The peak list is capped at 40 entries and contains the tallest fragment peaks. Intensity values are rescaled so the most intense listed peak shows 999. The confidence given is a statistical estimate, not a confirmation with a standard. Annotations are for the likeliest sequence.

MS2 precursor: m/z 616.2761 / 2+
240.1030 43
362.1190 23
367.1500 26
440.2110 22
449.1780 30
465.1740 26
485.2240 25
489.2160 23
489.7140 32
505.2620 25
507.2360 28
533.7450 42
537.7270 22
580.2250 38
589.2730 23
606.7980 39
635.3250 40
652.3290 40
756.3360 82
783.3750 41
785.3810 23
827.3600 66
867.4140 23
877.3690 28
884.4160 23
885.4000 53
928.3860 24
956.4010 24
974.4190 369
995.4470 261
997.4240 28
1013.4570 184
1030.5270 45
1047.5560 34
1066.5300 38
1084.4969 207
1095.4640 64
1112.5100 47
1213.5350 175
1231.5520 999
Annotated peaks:
| m/z | ion |
|---|---|
| 507.2360 | b9(2+) |
| 533.7450 | b10-18(2+) |
| 580.2250 | y5 |
| 652.3290 | b6 |
| 783.3750 | b7 |
| 877.3690 | y8 |
| 884.4160 | b8 |
| 956.4010 | y9-18 |
| 974.4190 | y9 |
| 995.4470 | b9-18 |
| 1013.4570 | b9 |
| 1084.4969 | b10 |
| 1231.5520 | precursor |
Putative peptide: EKPPAEMTEAE
Assignment confidence: very strong, 99%
Modifications: none | Elemental formula: C51H82N12O21S | Cleavages seen: 7 of 10 | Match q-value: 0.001 | Observed mass: 1230.538 Da

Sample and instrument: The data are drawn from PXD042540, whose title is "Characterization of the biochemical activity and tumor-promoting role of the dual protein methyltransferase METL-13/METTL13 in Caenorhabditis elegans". This sample is of Caenorhabditis elegans origin. The digesting enzyme was Glu-C.